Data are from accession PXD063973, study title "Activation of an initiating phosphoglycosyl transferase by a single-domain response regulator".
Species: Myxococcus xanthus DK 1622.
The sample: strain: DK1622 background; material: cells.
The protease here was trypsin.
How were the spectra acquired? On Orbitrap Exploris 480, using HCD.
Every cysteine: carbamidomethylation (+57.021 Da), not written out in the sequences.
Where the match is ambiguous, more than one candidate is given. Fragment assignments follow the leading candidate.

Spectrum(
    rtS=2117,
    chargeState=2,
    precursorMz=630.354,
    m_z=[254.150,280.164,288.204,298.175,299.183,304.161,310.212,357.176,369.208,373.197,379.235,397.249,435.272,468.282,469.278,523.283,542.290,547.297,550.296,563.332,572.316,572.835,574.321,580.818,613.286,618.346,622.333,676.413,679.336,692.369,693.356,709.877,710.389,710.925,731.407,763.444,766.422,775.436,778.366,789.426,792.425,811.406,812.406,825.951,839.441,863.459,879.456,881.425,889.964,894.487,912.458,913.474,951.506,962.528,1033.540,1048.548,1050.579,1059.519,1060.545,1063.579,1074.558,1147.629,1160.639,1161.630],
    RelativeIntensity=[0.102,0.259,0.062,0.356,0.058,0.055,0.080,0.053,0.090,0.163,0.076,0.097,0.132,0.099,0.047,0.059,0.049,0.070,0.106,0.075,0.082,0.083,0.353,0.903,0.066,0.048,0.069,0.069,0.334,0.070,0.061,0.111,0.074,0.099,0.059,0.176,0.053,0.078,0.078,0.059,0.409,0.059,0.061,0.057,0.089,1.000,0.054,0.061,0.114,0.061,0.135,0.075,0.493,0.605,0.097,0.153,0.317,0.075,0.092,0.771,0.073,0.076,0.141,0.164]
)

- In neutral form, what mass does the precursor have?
  The m/z less the proton mass (1.00728), all multiplied by 2, is 1258.693 Da.

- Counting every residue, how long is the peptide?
  The peptide is 11 residues long.

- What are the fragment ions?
  * 280.16 = b(3)-H2O
* 288.20 = y(2)
* 298.18 = b(3)
* 379.24 = b(4)-H2O
* 397.25 = b(4)
* 435.27 = y(3)
* 468.28 = b(5)
* 523.28 = y(9)-H2O++
* 550.30 = y(4)
* 572.32 = y(10)-NH3++
* 580.82 = y(10)++
* 679.34 = y(5)
* 792.43 = y(6)
* 863.46 = y(7)
* 962.53 = y(8)
* 1063.58 = y(9)
* 1160.64 = y(10)

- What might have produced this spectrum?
  - VPTVALEDFLR, 0.99

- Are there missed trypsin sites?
  None.

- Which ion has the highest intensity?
  m/z 863.459 corresponds to y(7), i.e. the last 7 residues (ALEDFLR), charge 1+.

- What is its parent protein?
  Shikimate kinase (MXAN_3524, Q1D6K5), residues 134 to 144.

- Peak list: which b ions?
  b3, b4 and b5.